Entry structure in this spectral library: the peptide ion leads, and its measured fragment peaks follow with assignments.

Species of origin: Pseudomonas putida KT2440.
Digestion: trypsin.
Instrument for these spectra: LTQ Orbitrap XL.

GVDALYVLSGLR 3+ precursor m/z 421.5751
97.353; 2
120.080; 10
129.102; 100 "a2"
136.075; 37 "immonium Y"
157.096; 24 "b2"
159.091; 11
166.965; 1
175.119; 25 "y1"
179.037; 34
187.071; 9 "DA internal"
211.009; 88
272.125; 5 "b3"
300.156; 15 "DAL internal"
345.223; 18 "y3"
346.220; 3
432.254; 81 "y4"
545.338; 77 "y5"
619.315; 2 "b6"
644.408; 25 "y6"
807.468; 12 "y7"
Confidence in the match: 85%
Alternative assignments: GVDALYVLSGIR (confidence 15%)